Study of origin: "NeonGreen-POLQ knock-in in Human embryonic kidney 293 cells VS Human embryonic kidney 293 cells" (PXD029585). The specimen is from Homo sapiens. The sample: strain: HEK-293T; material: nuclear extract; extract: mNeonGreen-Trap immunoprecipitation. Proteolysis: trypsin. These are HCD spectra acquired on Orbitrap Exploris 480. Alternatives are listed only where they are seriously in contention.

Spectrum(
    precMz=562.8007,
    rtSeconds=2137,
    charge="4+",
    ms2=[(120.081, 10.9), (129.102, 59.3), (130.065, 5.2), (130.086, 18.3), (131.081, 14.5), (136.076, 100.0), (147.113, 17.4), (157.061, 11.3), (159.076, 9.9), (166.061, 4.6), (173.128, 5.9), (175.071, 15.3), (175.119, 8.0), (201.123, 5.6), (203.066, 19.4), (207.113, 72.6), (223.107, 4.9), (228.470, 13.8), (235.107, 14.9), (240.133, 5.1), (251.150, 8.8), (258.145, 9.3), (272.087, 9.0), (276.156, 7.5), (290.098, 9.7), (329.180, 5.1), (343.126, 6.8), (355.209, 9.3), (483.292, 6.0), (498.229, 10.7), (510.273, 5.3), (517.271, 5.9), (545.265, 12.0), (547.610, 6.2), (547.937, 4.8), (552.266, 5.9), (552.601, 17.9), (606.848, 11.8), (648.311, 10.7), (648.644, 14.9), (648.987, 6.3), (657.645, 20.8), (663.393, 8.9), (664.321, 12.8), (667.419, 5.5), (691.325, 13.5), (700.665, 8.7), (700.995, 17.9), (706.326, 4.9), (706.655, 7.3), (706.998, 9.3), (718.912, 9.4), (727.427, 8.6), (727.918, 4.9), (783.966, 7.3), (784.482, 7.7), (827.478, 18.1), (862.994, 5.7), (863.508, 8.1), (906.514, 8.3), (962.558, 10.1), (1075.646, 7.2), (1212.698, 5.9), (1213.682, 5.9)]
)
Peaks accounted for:
  129.102 y1-H2O+
  130.086 y1-NH3+
  131.081 SA-CO internal
  136.076 Y immonium
  147.113 y1+
  159.076 SA internal
  175.071 SD-CO internal
  201.123 y2-NH3+
  203.066 SD internal
  207.113 a2+
  235.107 b2+
  251.150 IH internal
  272.087 SDS-H2O internal
  290.098 SDS internal
  329.180 SLQ internal
  355.209 y3+
  606.848 y11++
  663.393 y12++
  667.419 y6+
  718.912 y13-NH3++
  727.427 y13++
  783.966 y14++
  827.478 y15++
  862.994 y16++
  906.514 y17++
  962.558 y9+
  1075.646 y10+
  1212.698 y11+
Peptide call: AYSDSASLQIHLSAHAIKHAK
Probability correct: 0.99
Modifications: none; Molecular formula: C99H158N30O30; Mass error: -1.0 ppm; Bonds covered: 13 of 20; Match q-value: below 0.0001; From protein: Zinc finger protein 362 (ZNF362, Q5T0B9); Neutral mass: 2247.174 Da